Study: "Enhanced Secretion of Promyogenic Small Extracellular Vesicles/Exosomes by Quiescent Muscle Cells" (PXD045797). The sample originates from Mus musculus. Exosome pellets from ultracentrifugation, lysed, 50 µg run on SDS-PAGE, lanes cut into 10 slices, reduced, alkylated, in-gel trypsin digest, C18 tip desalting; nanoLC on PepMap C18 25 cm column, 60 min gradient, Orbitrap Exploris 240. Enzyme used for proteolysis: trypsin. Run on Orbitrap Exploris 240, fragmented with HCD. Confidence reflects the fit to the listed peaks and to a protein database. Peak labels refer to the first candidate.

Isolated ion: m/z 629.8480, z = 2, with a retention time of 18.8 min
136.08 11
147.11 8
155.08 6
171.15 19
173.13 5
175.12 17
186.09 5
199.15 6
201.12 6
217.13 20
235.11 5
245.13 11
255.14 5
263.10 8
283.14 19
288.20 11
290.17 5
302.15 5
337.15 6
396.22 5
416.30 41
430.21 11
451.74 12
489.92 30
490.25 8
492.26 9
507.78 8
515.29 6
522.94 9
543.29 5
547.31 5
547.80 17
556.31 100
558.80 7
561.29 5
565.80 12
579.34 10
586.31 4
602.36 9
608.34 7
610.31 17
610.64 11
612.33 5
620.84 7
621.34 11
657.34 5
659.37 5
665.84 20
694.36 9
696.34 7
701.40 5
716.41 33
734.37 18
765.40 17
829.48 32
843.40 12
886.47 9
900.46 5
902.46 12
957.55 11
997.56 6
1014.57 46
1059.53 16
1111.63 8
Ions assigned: 147.11 y1; 416.30 y3; 602.36 y5; 716.41 y6; 829.48 y7; 957.55 y8; 1014.57 y9; 507.78 y9++; 1111.63 y10; 556.31 y10++; 245.13 b2; 302.15 b3; 430.21 b4; 543.29 b5; 657.34 b6; 843.40 b8; 997.56 y9-NH3; 547.31 y10-H2O++; 547.80 y10-NH3++; 217.13 a2; 620.84 precursor-H2O++; 621.34 precursor-NH3++; 155.08 internal PG; 186.09 internal GQ; 283.14 internal PGQ; 396.22 internal PGQL
Rank 1: FPGQLNADLRK (firm)
Elemental formula: C56H91N17O16
Monoisotopic mass: 1257.6830 Da
Error: -1.2 ppm
Share of listed intensity explained: 54%
Bonds covered: 8 of 10
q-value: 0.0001
Observed mass: 1257.681 Da